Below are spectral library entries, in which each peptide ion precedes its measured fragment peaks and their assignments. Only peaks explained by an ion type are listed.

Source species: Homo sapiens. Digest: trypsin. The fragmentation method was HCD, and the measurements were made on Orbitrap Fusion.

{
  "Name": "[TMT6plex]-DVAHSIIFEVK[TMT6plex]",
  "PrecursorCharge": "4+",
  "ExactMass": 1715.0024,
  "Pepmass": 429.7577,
  "mz_values": [120.08, 173.13, 183.11, 201.12, 230.17, 249.12, 277.12, 326.68, 345.19, 359.25, 361.19, 370.20, 376.27, 417.74, 426.74, 444.27, 475.34, 483.28, 515.30, 586.38, 604.39, 652.36, 721.38, 739.39],
  "intensity_values": [683, 28, 41, 27, 179, 14, 29, 429, 27, 24, 780, 943, 999, 402, 226, 33, 332, 122, 230, 86, 54, 43, 28, 74],
  "label": ["imm. F", "internal-SI-CO", "internal-SI-H2O", "internal-SI", "whole tag", "internal-FE-CO", "internal-FE", "b(4)++", "b(1)", "y(1)-NH3", "b(5)-H2O++", "b(5)++", "y(1)", "b(6)-H2O++", "b(6)++", "b(2)", "y(2)", "b(7)++", "b(3)", "y(3)-H2O", "y(3)", "b(4)", "b(5)-H2O", "b(5)"]
}
Confidence: 99%

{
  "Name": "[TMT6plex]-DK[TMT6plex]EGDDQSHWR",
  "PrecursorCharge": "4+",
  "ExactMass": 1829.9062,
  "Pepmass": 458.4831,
  "mz_values": [158.09, 175.12, 230.17, 249.63, 293.15, 344.17, 345.20, 348.66, 351.73, 361.20, 416.25, 444.77, 498.25, 502.28, 550.78, 559.79, 585.29, 623.82, 658.33, 667.33, 696.32],
  "intensity_values": [88, 436, 475, 183, 50, 106, 59, 208, 130, 557, 175, 163, 269, 603, 57, 999, 358, 124, 61, 52, 65],
  "label": ["y(1)-NH3", "y(1)", "whole tag", "y(3)++", "y(4)++", "y(2)-NH3", "b(1)", "y(5)-NH3++", "b(2)++", "y(2)", "b(3)++", "b(4)++", "y(3)", "b(5)++", "b(6)-H2O++", "b(6)++", "y(4)", "b(7)++", "b(8)-H2O++", "b(8)++", "y(5)-NH3"]
}
Confidence: 99%

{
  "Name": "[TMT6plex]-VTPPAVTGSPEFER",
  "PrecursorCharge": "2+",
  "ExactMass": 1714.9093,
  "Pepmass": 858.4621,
  "mz_values": [120.08, 158.09, 169.10, 171.11, 175.12, 199.11, 227.10, 230.17, 266.15, 301.24, 329.24, 365.22, 374.17, 402.29, 412.27, 430.29, 434.20, 451.23, 466.26, 503.21, 643.82, 660.29, 677.32, 695.43, 794.50, 821.37, 849.46, 922.42, 1021.49, 1039.60, 1092.53, 1189.58, 1268.62, 1269.62, 1286.63, 1387.69],
  "intensity_values": [104, 53, 85, 69, 421, 59, 97, 999, 50, 497, 749, 76, 54, 131, 60, 582, 50, 137, 52, 39, 149, 91, 116, 92, 72, 105, 42, 178, 96, 71, 93, 336, 69, 113, 820, 304],
  "label": ["imm. F", "y(1)-NH3", "internal-PA", "internal-AV", "y(1)", "internal-TP", "internal-PE", "whole tag", "internal-PPA", "a(1)", "b(1)", "internal-PPAV", "internal-PEF", "a(2)", "b(2)-H2O", "b(2)", "y(3)-NH3", "y(3)", "internal-PPAVT", "internal-PEFE", "y(12)++", "y(5)-NH3", "y(5)", "b(5)", "b(6)", "y(7)", "precursor-H2O++", "y(8)", "y(9)", "b(9)", "y(10)", "y(11)", "y(12)-H2O", "y(12)-NH3", "y(12)", "y(13)"]
}
Confidence: 99%

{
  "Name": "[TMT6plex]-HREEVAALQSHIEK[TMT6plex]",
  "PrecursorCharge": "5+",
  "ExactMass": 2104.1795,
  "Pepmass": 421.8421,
  "mz_values": [197.10, 225.10, 230.17, 326.69, 376.27, 378.23, 382.70, 391.21, 440.74, 476.26, 485.78, 487.30, 505.32, 511.78, 542.32, 577.84, 618.40, 755.46, 781.41, 842.49, 951.52],
  "intensity_values": [60, 281, 539, 78, 699, 250, 83, 960, 461, 999, 85, 170, 829, 573, 59, 62, 548, 72, 57, 75, 57],
  "label": ["internal-SH-CO", "internal-SH", "whole tag", "b(3)++", "y(1)", "y(4)++", "b(4)-NH3++", "b(4)++", "b(5)++", "b(6)++", "y(6)++", "y(2)-H2O", "y(2)", "b(7)++", "y(7)++", "y(8)++", "y(3)", "y(4)", "b(4)", "y(5)", "b(6)"]
}
Confidence: 99%